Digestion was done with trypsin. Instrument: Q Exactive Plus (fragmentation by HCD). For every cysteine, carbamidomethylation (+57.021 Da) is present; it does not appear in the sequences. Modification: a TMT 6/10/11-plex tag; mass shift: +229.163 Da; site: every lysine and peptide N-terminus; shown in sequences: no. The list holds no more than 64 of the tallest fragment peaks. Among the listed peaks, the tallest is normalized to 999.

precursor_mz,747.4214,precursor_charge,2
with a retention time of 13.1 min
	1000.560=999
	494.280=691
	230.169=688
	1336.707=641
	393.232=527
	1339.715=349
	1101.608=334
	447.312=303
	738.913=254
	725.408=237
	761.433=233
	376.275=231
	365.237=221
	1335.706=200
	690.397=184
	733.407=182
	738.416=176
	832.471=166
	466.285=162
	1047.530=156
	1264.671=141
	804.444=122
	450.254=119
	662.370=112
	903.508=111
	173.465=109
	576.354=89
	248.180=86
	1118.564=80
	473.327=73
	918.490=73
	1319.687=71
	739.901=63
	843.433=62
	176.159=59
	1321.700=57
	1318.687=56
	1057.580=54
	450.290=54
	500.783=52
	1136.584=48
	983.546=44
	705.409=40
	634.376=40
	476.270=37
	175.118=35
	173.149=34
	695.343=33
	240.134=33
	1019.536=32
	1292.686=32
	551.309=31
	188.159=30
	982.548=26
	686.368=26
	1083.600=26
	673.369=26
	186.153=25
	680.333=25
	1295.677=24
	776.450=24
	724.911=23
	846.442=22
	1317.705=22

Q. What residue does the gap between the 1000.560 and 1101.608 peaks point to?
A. The spacing of 101.048 matches threonine (T), whose residue mass is 101.048.

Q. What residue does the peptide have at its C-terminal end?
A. K, lysine.

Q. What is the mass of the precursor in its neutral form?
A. That works out to 1492.828 Da: (m/z − 1.00728) × 2.

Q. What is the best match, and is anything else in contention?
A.
1. YTPAAANEAK, probability 99%

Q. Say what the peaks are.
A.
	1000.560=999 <y8+>
	494.280=691 <b2+>
	230.169=688 <intact tag>
	1336.707=641 <unassigned>
	393.232=527 <b1+>
	1339.715=349 <unassigned>
	1101.608=334 <y9+>
	447.312=303 <y2+>
	738.913=254 <prec-NH3++>
	725.408=237 <unassigned>
	761.433=233 <y5+>
	376.275=231 <y1+>
	365.237=221 <a1+>
	1335.706=200 <unassigned>
	690.397=184 <y4+>
	733.407=182 <b5+>
	738.416=176 <prec-H2O++>
	832.471=166 <y6+>
	466.285=162 <a2+>
	1047.530=156 <b8+>
	1264.671=141 <unassigned>
	804.444=122 <b6+>
	450.254=119 <unassigned>
	662.370=112 <b4+>
	903.508=111 <y7+>
	173.465=109 <unassigned>
	576.354=89 <y3+>
	248.180=86 <unassigned>
	1118.564=80 <b9+>
	473.327=73 <unassigned>
	918.490=73 <b7+>
	1319.687=71 <unassigned>
	739.901=63 <unassigned>
	843.433=62 <unassigned>
	176.159=59 <unassigned>
	1321.700=57 <unassigned>
	1318.687=56 <unassigned>
	1057.580=54 <unassigned>
	450.290=54 <unassigned>
	500.783=52 <y8++>
	1136.584=48 <unassigned>
	983.546=44 <unassigned>
	705.409=40 <a5+>
	634.376=40 <a4+>
	476.270=37 <b2-H2O+>
	175.118=35 <unassigned>
	173.149=34 <unassigned>
	695.343=33 <unassigned>
	240.134=33 <internal-PAA>
	1019.536=32 <a8+>
	1292.686=32 <unassigned>
	551.309=31 <y9++>
	188.159=30 <unassigned>
	982.548=26 <y8-H2O+>
	686.368=26 <unassigned>
	1083.600=26 <y9-H2O+>
	673.369=26 <y4-NH3+>
	186.153=25 <unassigned>
	680.333=25 <unassigned>
	1295.677=24 <unassigned>
	776.450=24 <a6+>
	724.911=23 <unassigned>
	846.442=22 <unassigned>
	1317.705=22 <unassigned>